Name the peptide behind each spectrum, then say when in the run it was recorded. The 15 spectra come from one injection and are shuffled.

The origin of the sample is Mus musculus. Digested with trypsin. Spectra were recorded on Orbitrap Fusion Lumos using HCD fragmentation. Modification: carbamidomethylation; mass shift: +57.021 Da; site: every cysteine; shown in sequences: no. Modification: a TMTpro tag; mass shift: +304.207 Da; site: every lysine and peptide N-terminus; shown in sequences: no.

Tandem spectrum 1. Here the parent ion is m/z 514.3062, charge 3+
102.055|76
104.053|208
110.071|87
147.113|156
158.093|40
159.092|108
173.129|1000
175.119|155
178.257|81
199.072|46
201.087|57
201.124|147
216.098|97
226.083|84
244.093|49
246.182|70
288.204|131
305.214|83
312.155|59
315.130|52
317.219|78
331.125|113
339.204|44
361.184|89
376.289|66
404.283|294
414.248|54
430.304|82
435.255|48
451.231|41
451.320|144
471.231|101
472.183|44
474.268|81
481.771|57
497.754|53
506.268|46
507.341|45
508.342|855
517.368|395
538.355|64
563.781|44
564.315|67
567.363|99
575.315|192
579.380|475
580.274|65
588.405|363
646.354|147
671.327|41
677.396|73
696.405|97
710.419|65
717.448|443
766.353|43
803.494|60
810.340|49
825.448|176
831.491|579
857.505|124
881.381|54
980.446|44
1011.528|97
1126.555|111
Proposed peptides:
1) VIAENMAGK	99%
Fragment matches:
  451.32 y1 +K
  508.34 y2 +G
  579.38 y3 +A
  710.42 y4 +M
  404.28 b1 +V
  517.37 b2 +I
  588.41 b3 +A
  717.45 b4 +E
  831.49 b5 +N
  376.29 a1
  803.49 a5
  201.09 int. AE
  216.10 int. EN-CO
  226.08 int. EN-H2O
  244.09 int. EN
  315.13 int. AEN
  102.06 E immonium
  104.05 M immonium
  305.21 cleaved tag
Recorded at 49.0 min

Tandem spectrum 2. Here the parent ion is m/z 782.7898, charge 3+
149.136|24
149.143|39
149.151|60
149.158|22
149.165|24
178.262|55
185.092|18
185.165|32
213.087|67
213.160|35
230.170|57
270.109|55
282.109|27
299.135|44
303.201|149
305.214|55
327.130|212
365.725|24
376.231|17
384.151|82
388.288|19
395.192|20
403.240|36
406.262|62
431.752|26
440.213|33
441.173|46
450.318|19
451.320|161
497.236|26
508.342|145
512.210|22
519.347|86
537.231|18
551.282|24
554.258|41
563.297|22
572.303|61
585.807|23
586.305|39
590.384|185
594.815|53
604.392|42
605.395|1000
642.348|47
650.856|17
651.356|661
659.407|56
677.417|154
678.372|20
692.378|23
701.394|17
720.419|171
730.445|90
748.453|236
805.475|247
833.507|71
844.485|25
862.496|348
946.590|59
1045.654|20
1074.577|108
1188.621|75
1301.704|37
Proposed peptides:
1) TLASAGGPDNLVLLDPGK	99%
Fragment matches:
  451.32 y1 +K
  508.34 y2 +G
  605.40 y3 +P
  303.20 y3(2+)
  720.42 y4 +D
  833.51 y5 +L
  946.59 y6 +L
  1045.65 y7 +V
  406.26 b1 +T
  519.35 b2 +L
  590.38 b3 +A
  677.42 b4 +S
  748.45 b5 +A
  805.48 b6 +G
  862.50 b7 +G
  1074.58 b9 +PD
  1188.62 b10 +N
  1301.70 b11 +L
  659.41 b4-H2O
  730.45 b5-H2O
  844.49 b7-H2O
  185.09 int. PD-CO
  185.17 int. LV-CO
  213.09 int. PD
  213.16 int. LV
  270.11 int. GPD
  327.13 int. PDN
  384.15 int. GPDN
  440.21 int. PDNL
  305.21 cleaved tag
Recorded at 81.4 min

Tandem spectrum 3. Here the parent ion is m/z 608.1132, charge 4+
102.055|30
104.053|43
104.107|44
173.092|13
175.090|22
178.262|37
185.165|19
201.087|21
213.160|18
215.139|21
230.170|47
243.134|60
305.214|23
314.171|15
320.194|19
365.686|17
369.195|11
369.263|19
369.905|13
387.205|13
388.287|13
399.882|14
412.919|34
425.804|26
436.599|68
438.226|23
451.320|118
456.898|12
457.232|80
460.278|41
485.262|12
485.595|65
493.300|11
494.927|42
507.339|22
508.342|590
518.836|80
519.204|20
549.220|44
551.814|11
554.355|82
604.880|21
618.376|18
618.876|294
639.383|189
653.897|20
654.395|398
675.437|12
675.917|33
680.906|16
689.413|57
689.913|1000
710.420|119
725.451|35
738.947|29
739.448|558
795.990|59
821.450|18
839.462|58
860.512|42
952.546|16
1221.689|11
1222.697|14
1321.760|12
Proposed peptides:
1) KIGEAEAAVIEAMGK	99%
Fragment matches:
  451.32 y1 +K
  508.34 y2 +G
  639.38 y3 +M
  320.19 y3(2+)
  710.42 y4 +A
  839.46 y5 +E
  952.55 y6 +I
  369.26 b1(2+) +K
  425.80 b2(2+) +I
  518.84 b4(2+) +GE
  554.36 b5(2+) +A
  618.88 b6(2+) +E
  654.40 b7(2+) +A
  689.91 b8(2+) +A
  739.45 b9(2+) +V
  795.99 b10(2+) +I
  860.51 b11(2+) +E
  821.45 y5-H2O
  680.91 b8-H2O(2+)
  173.09 int. EA-CO
  185.17 int. VI-CO
  201.09 int. EA
  213.16 int. VI
  215.14 int. IE-CO
  243.13 int. IE
  314.17 int. IEA
  102.06 E immonium
  104.05 M immonium
  305.21 cleaved tag
Recorded at 90.1 min

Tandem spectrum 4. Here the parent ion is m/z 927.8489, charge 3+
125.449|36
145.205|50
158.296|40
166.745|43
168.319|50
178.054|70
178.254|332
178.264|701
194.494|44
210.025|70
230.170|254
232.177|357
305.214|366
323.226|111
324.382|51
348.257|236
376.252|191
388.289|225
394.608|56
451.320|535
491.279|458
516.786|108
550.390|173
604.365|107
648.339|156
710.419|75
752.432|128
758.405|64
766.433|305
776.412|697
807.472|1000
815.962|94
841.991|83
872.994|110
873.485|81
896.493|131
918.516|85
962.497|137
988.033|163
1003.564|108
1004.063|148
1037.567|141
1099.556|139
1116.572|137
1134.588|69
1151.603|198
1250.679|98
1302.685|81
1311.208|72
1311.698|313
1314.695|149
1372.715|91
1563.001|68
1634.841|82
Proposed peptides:
1) ADLGDWHKVNTEPCVK	99%
Fragment matches:
  451.32 y1 +K
  550.39 y2 +V
  710.42 y3 +C
  807.47 y4 +P
  1037.57 y6 +TE
  1151.60 y7 +N
  1250.68 y8 +V
  841.99 y9(2+) +K
  1003.56 y11(2+) +WH
  376.25 b1 +A
  491.28 b2 +D
  604.37 b3 +L
  776.41 b5 +GD
  962.50 b6 +W
  1099.56 b7 +H
  766.43 b8(2+) +K
  815.96 b9(2+) +V
  872.99 b10(2+) +N
  988.03 b12(2+) +TE
  1116.57 b14(2+) +PC
  918.52 y5-H2O
  1134.59 y7-NH3
  758.41 b5-H2O
  348.26 a1
  305.21 cleaved tag
  1004.06 y11(2+)+i
Recorded at 53.3 min

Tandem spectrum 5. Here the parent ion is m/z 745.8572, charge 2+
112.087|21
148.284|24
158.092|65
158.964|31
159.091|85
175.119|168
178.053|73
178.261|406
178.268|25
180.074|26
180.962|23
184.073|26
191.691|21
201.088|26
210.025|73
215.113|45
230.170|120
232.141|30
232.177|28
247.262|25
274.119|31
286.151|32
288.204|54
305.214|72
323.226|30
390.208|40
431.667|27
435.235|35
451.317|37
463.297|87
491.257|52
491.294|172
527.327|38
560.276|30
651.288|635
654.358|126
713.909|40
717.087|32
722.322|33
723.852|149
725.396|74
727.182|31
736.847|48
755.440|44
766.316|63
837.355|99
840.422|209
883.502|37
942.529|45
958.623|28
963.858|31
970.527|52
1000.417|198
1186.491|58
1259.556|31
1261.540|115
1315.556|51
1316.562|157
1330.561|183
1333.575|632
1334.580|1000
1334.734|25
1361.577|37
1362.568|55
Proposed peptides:
1) WYADCTSAGR	99%
Fragment matches:
  175.12 y1 +R
  232.14 y2 +G
  390.21 y4 +SA
  491.26 y5 +T
  651.29 y6 +C
  766.32 y7 +D
  837.36 y8 +A
  1000.42 y9 +Y
  491.29 b1 +W
  654.36 b2 +Y
  725.40 b3 +A
  840.42 b4 +D
  158.09 y1-NH3
  215.11 y2-NH3
  286.15 y3-NH3
  463.30 a1
  736.85 p-H2O(2+)
  112.09 R-NH3 immonium
  159.09 W immonium
  305.21 cleaved tag
Recorded at 36.2 min

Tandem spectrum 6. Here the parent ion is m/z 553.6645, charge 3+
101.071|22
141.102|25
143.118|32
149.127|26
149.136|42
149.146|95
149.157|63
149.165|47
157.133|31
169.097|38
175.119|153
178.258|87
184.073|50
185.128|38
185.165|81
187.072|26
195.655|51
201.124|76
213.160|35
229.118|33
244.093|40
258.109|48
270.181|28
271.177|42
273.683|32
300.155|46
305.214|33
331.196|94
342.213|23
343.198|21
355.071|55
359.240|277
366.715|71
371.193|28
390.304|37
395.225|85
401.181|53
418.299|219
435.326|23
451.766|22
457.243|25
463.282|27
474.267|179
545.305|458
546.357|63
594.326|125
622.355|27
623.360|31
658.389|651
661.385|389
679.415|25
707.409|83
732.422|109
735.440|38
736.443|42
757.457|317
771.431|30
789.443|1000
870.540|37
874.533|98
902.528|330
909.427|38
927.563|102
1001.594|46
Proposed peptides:
1) IQDAGLVLADALR	99%
Fragment matches:
  175.12 y1 +R
  359.24 y3 +AL
  474.27 y4 +D
  545.31 y5 +A
  658.39 y6 +L
  757.46 y7 +V
  870.54 y8 +L
  927.56 y9 +G
  418.30 b1 +I
  546.36 b2 +Q
  661.39 b3 +D
  732.42 b4 +A
  789.44 b5 +G
  902.53 b6 +L
  1001.59 b7 +V
  271.18 y2-NH3
  342.21 y3-NH3
  457.24 y4-NH3
  771.43 b5-H2O
  390.30 a1
  874.53 a6
  157.13 int. LA-CO
  185.13 int. LA
  185.17 int. LV-CO
  187.07 int. DA
  213.16 int. LV
  244.09 int. QD
  258.11 int. ADA
  270.18 int. GLV
  300.16 int. LAD
  371.19 int. LADA
  101.07 Q immonium
  305.21 cleaved tag
Recorded at 96.4 min

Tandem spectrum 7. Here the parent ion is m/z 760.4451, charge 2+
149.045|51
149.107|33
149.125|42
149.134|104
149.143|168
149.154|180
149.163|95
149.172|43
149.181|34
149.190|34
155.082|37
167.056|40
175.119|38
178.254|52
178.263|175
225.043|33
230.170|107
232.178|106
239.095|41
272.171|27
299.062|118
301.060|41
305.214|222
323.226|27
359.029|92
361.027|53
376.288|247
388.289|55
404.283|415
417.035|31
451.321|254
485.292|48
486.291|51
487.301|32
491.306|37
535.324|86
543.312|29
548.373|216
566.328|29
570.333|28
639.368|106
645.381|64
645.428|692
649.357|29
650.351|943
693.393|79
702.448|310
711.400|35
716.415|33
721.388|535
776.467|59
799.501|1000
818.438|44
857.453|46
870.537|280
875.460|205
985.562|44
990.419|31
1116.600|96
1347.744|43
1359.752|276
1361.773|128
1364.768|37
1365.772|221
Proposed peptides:
1) VMDAPGPPK	99%
Fragment matches:
  451.32 y1 +K
  548.37 y2 +P
  645.43 y3 +P
  702.45 y4 +G
  799.50 y5 +P
  870.54 y6 +A
  985.56 y7 +D
  1116.60 y8 +M
  404.28 b1 +V
  535.32 b2 +M
  650.35 b3 +D
  721.39 b4 +A
  818.44 b5 +P
  875.46 b6 +G
  857.45 b6-H2O
  376.29 a1
  693.39 a4
  155.08 int. PG
  305.21 cleaved tag
Recorded at 43.5 min

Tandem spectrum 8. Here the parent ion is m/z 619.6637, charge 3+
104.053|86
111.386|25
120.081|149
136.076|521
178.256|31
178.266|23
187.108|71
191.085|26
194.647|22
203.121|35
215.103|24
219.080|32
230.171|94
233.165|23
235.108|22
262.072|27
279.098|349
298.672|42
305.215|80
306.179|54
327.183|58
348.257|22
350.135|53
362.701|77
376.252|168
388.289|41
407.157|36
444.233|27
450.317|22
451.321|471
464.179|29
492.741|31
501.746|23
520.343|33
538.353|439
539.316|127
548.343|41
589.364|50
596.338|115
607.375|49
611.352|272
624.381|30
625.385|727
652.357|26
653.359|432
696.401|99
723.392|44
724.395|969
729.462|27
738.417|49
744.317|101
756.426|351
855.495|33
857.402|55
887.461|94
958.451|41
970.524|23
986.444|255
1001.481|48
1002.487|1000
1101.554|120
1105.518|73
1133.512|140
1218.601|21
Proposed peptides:
1) AYGGAYDVMSSK	99%
Fragment matches:
  451.32 y1 +K
  538.35 y2 +S
  625.39 y3 +S
  756.43 y4 +M
  855.50 y5 +V
  970.52 y6 +D
  376.25 b1 +A
  539.32 b2 +Y
  596.34 b3 +G
  653.36 b4 +G
  724.40 b5 +A
  887.46 b6 +Y
  1002.49 b7 +D
  1101.55 b8 +V
  520.34 y2-H2O
  607.38 y3-H2O
  738.42 y4-H2O
  348.26 a1
  696.40 a5
  187.11 int. DV-CO
  191.09 int. MS-CO
  215.10 int. DV
  219.08 int. MS
  235.11 int. AY
  279.10 int. YD
  350.14 int. AYD
  407.16 int. GAYD
  104.05 M immonium
  136.08 Y immonium
  305.22 cleaved tag
Recorded at 53.6 min

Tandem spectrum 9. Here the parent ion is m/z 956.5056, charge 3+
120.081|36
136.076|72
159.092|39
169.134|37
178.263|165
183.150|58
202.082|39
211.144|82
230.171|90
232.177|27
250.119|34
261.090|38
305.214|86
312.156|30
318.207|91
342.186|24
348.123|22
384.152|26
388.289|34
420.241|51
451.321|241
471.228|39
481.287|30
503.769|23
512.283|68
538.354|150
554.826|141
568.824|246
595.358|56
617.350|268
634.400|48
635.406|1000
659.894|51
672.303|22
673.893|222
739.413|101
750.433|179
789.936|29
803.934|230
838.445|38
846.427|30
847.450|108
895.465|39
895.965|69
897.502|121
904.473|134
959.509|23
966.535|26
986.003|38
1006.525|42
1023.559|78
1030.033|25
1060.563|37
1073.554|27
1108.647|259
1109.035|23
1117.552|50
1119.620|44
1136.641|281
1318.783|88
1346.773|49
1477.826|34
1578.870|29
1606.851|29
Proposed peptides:
1) YREVNGLPIMESNYFDPSK	99%
Fragment matches:
  451.32 y1 +K
  538.35 y2 +S
  635.41 y3 +P
  318.21 y3(2+)
  750.43 y4 +D
  897.50 y5 +F
  1060.56 y6 +Y
  966.54 b5
  1023.56 b6 +G
  512.28 b6(2+)
  1136.64 b7 +L
  568.82 b7(2+)
  617.35 b8(2+) +P
  1346.77 b9 +I
  673.89 b9(2+)
  1477.83 b10 +M
  739.41 b10(2+)
  1606.85 b11 +E
  803.93 b11(2+)
  847.45 b12(2+) +S
  904.47 b13(2+) +N
  986.00 b14(2+) +Y
  1006.53 b6-NH3
  503.77 b6-NH3(2+)
  1119.62 b7-NH3
  838.45 b12-H2O(2+)
  895.47 b13-H2O(2+)
  895.97 b13-NH3(2+)
  1108.65 a7
  1318.78 a9
  1578.87 a11
  183.15 int. LP-CO
  202.08 int. SN
  211.14 int. LP
  261.09 int. ME
  342.19 int. PIM
  348.12 int. MES
  471.23 int. PIME
  672.30 int. PIMESN
  120.08 F immonium
  136.08 Y immonium
  305.21 cleaved tag
Recorded at 76.9 min

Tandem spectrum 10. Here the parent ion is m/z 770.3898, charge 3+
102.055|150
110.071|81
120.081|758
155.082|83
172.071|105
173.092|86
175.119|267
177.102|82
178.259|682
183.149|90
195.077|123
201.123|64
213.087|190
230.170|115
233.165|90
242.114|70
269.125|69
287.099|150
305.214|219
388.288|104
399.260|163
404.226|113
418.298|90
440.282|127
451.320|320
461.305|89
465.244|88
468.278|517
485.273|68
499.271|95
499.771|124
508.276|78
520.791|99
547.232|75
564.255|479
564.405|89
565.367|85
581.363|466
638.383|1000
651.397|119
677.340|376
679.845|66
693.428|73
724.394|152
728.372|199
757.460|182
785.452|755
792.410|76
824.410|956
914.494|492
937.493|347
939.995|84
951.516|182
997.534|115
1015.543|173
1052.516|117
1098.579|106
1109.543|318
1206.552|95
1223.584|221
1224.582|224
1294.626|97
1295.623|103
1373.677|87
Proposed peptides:
1) YIGFETANGDIFICTQR	99%
Fragment matches:
  175.12 y1 +R
  404.23 y3 +TQ
  564.26 y4 +C
  677.34 y5 +I
  824.41 y6 +F
  937.49 y7 +I
  1052.52 y8 +D
  1109.54 y9 +G
  1223.58 y10 +N
  1294.63 y11 +A
  468.28 b1 +Y
  581.36 b2 +I
  638.38 b3 +G
  785.45 b4 +F
  914.49 b5 +E
  1015.54 b6 +T
  547.23 y4-NH3
  1206.55 y10-NH3
  997.53 b6-H2O
  440.28 a1
  757.46 a4
  155.08 int. TA-H2O
  172.07 int. NG
  173.09 int. TA
  287.10 int. NGD
  102.06 E immonium
  120.08 F immonium
  305.21 cleaved tag
  1224.58 y10+i
  1295.62 y11+i
Recorded at 84.1 min

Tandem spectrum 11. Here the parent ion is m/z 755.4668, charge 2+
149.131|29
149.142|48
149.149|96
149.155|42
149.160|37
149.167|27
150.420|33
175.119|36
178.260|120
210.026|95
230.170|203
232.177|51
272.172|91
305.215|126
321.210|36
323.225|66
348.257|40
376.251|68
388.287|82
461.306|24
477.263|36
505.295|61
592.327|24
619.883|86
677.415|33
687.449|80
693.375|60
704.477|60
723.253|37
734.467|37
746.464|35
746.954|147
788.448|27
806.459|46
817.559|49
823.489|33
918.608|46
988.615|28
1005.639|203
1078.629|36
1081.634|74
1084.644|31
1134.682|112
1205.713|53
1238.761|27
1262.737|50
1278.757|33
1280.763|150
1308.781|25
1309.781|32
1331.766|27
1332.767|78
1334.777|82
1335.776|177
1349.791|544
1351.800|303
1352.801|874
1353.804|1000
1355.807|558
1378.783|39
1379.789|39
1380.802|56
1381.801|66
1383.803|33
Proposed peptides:
1) AESTIKPR	99%
Fragment matches:
  175.12 y1 +R
  272.17 y2 +P
  704.48 y3 +K
  817.56 y4 +I
  918.61 y5 +T
  1005.64 y6 +S
  1134.68 y7 +E
  376.25 b1 +A
  505.30 b2 +E
  592.33 b3 +S
  693.38 b4 +T
  806.46 b5 +I
  1238.76 b6 +K
  619.88 b6(2+)
  687.45 y3-NH3
  988.62 y6-NH3
  788.45 b5-H2O
  348.26 a1
  746.46 p-H2O(2+)
  746.95 p-NH3(2+)
  305.22 cleaved tag
Recorded at 21.4 min

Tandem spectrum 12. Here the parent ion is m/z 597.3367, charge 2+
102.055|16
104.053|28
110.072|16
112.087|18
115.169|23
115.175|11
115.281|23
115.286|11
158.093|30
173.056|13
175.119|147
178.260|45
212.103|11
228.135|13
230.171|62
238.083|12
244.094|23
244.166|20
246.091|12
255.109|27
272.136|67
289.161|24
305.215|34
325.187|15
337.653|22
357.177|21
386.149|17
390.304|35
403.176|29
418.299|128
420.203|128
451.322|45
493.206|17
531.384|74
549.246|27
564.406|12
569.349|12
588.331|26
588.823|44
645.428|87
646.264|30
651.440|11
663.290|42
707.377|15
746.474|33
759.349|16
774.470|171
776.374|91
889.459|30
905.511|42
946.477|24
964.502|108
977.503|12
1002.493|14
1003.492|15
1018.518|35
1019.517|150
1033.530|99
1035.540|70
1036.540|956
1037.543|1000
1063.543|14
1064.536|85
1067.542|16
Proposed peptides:
1) LLNEMNR	99%
Fragment matches:
  175.12 y1 +R
  289.16 y2 +N
  420.20 y3 +M
  549.25 y4 +E
  663.29 y5 +N
  776.37 y6 +L
  418.30 b1 +L
  531.38 b2 +L
  645.43 b3 +N
  774.47 b4 +E
  905.51 b5 +M
  158.09 y1-NH3
  272.14 y2-NH3
  403.18 y3-NH3
  646.26 y5-NH3
  759.35 y6-NH3
  390.30 a1
  746.47 a4
  588.33 p-H2O(2+)
  588.82 p-NH3(2+)
  357.18 int. LNE
  102.06 E immonium
  104.05 M immonium
  112.09 R-NH3 immonium
  305.22 cleaved tag
Recorded at 46.9 min

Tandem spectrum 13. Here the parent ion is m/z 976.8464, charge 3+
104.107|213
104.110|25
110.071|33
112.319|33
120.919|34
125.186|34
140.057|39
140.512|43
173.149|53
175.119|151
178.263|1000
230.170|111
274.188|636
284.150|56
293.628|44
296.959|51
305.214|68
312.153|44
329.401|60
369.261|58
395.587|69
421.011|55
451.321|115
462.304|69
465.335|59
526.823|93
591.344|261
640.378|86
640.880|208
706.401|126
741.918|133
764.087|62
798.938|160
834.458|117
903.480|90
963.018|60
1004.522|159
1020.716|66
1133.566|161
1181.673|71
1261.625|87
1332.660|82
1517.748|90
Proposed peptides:
1) KWEEVMANAQETGNLVMDVR	99%
Fragment matches:
  175.12 y1 +R
  274.19 y2 +V
  903.48 y8
  1004.52 y9 +T
  1133.57 y10 +E
  1261.63 y11 +Q
  1332.66 y12 +A
  1517.75 y14 +AN
  369.26 b1(2+) +K
  462.30 b2(2+) +W
  526.82 b3(2+) +E
  1181.67 b4 +E
  591.34 b4(2+)
  640.88 b5(2+) +V
  706.40 b6(2+) +M
  741.92 b7(2+) +A
  798.94 b8(2+) +N
  834.46 b9(2+) +A
  963.02 b11(2+) +QE
  305.21 cleaved tag
Recorded at 92.8 min

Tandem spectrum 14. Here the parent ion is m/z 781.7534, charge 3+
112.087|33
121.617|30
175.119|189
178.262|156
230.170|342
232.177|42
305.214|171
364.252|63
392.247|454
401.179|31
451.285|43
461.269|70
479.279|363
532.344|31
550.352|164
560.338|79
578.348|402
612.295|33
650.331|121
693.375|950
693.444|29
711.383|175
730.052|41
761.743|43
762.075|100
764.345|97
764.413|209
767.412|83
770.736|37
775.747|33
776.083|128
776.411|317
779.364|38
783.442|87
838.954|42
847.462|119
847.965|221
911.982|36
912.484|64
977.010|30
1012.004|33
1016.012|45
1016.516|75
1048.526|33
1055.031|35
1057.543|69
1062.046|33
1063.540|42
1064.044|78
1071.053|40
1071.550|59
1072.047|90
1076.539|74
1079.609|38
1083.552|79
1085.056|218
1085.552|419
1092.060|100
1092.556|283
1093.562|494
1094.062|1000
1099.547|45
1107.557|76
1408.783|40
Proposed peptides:
1) SEEERVTETQKNER	99%
Fragment matches:
  175.12 y1 +R
  1079.61 y6
  1408.78 y9 +VTE
  847.46 y11(2+) +ER
  911.98 y12(2+) +E
  392.25 b1 +S
  650.33 b3 +EE
  401.18 y3-NH3
  838.95 y11-NH3(2+)
  364.25 a1
  775.75 p-H2O(3+)
  776.08 p-NH3(3+)
  112.09 R-NH3 immonium
  305.21 cleaved tag
  776.41 p-NH3(3+)+i
  847.97 y11(2+)+i
  912.48 y12(2+)+i
Recorded at 15.2 min

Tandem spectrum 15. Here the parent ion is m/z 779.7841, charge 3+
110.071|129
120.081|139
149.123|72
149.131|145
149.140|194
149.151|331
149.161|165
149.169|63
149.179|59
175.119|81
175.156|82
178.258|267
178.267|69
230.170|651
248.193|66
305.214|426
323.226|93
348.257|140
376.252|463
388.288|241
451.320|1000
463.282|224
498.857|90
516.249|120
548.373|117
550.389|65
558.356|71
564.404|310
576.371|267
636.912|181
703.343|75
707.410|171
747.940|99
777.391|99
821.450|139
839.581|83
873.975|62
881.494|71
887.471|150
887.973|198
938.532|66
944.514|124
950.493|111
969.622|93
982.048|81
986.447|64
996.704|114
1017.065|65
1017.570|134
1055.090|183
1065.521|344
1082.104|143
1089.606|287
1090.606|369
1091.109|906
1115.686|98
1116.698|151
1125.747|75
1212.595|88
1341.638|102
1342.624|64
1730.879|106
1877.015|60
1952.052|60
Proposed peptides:
1) ASLMNEDFEKIK	99%
Fragment matches:
  451.32 y1 +K
  564.40 y2 +I
  996.70 y3 +K
  498.86 y3(2+)
  1125.75 y4 +E
  636.91 y5(2+) +F
  881.49 y9(2+)
  376.25 b1 +A
  463.28 b2 +S
  576.37 b3 +L
  707.41 b4 +M
  821.45 b5 +N
  950.49 b6 +E
  1065.52 b7 +D
  1212.60 b8 +F
  1341.64 b9 +E
  887.47 b10(2+) +K
  558.36 b3-H2O
  348.26 a1
  548.37 a3
  120.08 F immonium
  305.21 cleaved tag
  887.97 b10(2+)+i
Recorded at 67.4 min